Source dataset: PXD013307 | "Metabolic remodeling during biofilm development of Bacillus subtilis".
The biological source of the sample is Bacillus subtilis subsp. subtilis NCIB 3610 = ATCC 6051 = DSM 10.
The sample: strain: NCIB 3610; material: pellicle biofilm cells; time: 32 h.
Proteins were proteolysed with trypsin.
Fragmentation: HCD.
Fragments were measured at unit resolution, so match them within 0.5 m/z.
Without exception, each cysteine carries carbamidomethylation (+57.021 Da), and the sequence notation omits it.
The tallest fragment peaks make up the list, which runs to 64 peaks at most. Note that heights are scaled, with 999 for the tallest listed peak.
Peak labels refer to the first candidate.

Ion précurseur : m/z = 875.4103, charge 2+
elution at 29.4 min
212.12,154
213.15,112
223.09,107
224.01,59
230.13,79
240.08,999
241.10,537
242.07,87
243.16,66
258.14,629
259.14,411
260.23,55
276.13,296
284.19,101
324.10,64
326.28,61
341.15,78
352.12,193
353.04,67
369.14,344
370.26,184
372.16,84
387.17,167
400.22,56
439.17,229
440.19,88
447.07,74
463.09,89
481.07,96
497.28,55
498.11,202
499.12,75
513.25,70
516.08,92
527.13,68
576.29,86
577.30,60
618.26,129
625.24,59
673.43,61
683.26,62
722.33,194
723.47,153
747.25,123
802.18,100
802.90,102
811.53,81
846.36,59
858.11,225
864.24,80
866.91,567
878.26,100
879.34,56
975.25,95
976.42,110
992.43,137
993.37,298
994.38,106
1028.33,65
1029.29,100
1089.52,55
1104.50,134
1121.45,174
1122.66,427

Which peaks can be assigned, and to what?
276.13: y2 +EK, 439.17: y3 +Y, 625.24: y4 +W, 722.33: y5 +P, 992.43: y7 +NR, 1121.45: y8 +E, 258.14: b2 +EQ, 387.17: b3 +E, 516.08: b4 +E, 1028.33: b8, 1104.50: y8-NH3, 673.43: y10-H2O 2+, 240.08: b2-H2O, 369.14: b3-H2O, 498.11: b4-H2O, 230.13: a2, 440.19: y3 isotope

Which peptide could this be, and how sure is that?
EQEELENRPWYEK
Reliability: 99%